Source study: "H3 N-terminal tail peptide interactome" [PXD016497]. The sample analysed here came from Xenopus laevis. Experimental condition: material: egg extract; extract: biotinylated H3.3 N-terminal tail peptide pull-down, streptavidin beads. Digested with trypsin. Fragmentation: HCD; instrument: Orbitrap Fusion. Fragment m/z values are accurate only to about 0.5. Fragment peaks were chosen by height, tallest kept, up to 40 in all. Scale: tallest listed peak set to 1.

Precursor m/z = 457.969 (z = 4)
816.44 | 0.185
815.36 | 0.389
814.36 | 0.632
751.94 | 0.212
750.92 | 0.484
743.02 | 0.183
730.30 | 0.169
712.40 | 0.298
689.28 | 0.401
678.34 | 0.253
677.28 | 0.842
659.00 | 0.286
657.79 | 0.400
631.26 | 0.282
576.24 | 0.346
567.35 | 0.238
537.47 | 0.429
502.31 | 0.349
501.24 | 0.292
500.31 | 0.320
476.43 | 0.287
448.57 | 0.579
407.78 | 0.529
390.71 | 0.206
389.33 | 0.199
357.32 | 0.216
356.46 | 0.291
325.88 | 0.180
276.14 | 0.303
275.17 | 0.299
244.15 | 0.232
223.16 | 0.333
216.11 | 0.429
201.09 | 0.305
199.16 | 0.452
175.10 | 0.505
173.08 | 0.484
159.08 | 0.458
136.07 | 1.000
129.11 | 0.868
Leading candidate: LSQWYEAHHGSLNMR
Est. probability: 75%
Lower-ranked matches: LSQWYEAHHAGLNM[Oxidation]R (prob. 15%)
More than one sequence is compatible with the scan.
Marked peaks, taking the likeliest candidate:
* 136.07 = immonium Y
* 159.08 = immonium W
* 173.08 = a2
* 175.10 = y1
* 201.09 = b2
* 407.78 = y7(2+)
* 476.43 = y8(2+)
* 576.24 = y10(2+)
* 657.79 = y11(2+)
* 677.28 = y6
* 750.92 = y12(2+)
* 814.36 = y7
* 815.36 = y7 iso1